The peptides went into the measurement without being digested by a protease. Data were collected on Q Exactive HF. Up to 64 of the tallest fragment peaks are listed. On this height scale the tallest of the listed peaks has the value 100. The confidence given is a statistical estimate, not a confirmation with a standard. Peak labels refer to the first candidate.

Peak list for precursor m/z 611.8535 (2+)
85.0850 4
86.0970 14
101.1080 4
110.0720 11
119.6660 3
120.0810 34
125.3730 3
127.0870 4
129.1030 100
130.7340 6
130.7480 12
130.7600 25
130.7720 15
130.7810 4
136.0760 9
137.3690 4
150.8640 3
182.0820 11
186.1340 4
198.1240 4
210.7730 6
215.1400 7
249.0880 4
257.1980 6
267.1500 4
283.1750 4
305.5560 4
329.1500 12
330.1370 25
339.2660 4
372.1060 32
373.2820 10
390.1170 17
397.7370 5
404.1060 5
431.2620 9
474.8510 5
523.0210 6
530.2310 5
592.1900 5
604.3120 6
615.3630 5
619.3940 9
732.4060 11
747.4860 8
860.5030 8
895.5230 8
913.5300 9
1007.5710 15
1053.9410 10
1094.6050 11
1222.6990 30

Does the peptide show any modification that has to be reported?
No modifications to list.

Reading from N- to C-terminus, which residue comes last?
It is tyrosine (Y).

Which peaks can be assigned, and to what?
y1 +Y (182.0820), y2 +F (329.1500), y4 +KF (604.3120), y5 +K (732.4060), y6 +K (860.5030), y7 +F (1007.5710), y8 +S (1094.6050), b5 (619.3940), b6 +K (747.4860), b2-H2O (198.1240), a1 (101.1080), p (1222.6990), imm(F) (120.0810), imm(Y) (136.0760)

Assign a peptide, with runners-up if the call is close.
KSFKKKFFY
Assignment confidence: high

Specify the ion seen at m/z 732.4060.
It is y5 at m/z 732.4060: the last 5 residues (KKFFY), charge 1+.

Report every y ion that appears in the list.
y1, y2, y4, y5, y6, y7 and y8.

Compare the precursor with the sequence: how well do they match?
m/z calculated: 611.8528. Resulting error: +1.2 ppm.

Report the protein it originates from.
Cap-specific mRNA (nucleoside-2'-O-)-methyltransferase 1 (CMTR1, Q8N1G2), residues 764 to 772.